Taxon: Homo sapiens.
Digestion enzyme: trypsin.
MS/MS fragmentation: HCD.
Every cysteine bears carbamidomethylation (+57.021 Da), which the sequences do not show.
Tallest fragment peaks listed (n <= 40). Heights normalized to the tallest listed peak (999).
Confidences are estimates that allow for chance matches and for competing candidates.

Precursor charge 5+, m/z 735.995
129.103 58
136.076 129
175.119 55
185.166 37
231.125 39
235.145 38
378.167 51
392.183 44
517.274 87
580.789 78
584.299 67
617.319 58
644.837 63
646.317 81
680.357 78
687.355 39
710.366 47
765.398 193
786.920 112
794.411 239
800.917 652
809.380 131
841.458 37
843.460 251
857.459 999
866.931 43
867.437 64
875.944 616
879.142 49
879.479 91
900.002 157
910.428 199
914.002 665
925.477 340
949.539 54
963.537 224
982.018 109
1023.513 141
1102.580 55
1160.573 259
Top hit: YRAITSAYYRGAVGALLVYDIAKHLTYENVER
Est. probability: 99%
Mods: none | Calculated mass: 3674.9209 Da | Matched intensity: 86% | Precursor neutral mass: 3674.939 Da | Order not fixed by the main ion series: Y1-A12, V13-G14, N29-E31
Peaks accounted for:
129.103 58 unassigned
136.076 129 Imm-Y
175.119 55 y1
185.166 37 unassigned
231.125 39 unassigned
235.145 38 unassigned
378.167 51 int. VYD
392.183 44 int. YDI
517.274 87 y4
580.789 78 y9 2+
584.299 67 y14 3+
617.319 58 y15 3+
644.837 63 y10 2+
646.317 81 y5
680.357 78 y11 2+
687.355 39 b12 2+
710.366 47 unassigned
765.398 193 b14 2+
786.920 112 unassigned
794.411 239 y13 2+
800.917 652 b15 2+
809.380 131 y6
841.458 37 unassigned
843.460 251 unassigned
857.459 999 b16 2+
866.931 43 y14-H2O 2+
867.437 64 y14-NH3 2+
875.944 616 y14 2+
879.142 49 unassigned
879.479 91 unassigned
900.002 157 unassigned
910.428 199 y7
914.002 665 b17 2+
925.477 340 y15 2+
949.539 54 unassigned
963.537 224 b18 2+
982.018 109 y16 2+
1023.513 141 y8
1102.580 55 b20 2+
1160.573 259 y9